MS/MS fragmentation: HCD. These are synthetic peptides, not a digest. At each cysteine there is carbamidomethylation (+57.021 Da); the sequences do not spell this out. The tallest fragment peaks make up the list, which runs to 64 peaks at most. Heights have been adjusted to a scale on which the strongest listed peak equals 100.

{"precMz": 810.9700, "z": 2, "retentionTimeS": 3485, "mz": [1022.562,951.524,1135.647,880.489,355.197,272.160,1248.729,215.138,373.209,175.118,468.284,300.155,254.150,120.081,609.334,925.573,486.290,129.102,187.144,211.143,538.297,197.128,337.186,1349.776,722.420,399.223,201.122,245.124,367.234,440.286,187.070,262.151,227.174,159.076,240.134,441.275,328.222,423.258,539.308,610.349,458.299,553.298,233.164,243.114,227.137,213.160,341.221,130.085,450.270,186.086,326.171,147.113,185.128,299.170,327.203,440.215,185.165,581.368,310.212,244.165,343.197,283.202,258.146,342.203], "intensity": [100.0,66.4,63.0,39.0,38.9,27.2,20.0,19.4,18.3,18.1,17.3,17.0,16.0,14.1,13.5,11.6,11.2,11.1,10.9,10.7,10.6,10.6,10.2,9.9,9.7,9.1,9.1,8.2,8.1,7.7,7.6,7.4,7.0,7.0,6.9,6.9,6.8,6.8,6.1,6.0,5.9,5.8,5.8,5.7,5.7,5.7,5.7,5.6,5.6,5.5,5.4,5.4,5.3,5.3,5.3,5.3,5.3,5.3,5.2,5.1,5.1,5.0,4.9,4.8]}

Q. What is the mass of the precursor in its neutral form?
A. The neutral mass is 1619.925 Da, from (m/z − 1.00728) × 2.

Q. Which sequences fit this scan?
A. TGLTLLAAASIAYISR 0.99

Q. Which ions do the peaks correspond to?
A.
  1022.562 y10
  951.524 y9
  1135.647 y11
  880.489 y8
  355.197 b4-H2O
  272.160 b3
  1248.729 y12
  215.138 LT internal
  373.209 b4
  175.118 y1
  468.284 b5-H2O
  254.150 b3-H2O
  609.334 y5
  486.290 b5
  187.144 LT-CO internal
  538.297 y4
  197.128 LT-H2O internal
  1349.776 y13
  722.420 y6
  201.122 SI internal
  245.124 y2-NH3
  262.151 y2
  227.174 LL internal
  159.076 b2
  328.222 LTL internal
  458.299 a5
  185.128 LA internal
  327.203 LAAA internal
  581.368 b6-H2O
  310.212 LTL-H2O internal
  244.165 a3
  343.197 AASI internal

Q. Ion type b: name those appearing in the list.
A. b2, b3, b4 and b5.

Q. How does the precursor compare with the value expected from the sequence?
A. Calc. m/z 810.9696, error +0.5 ppm.

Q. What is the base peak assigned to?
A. m/z 1022.562 is assigned as y10, that is, the last 10 residues (AAASIAYISR), charge 1+.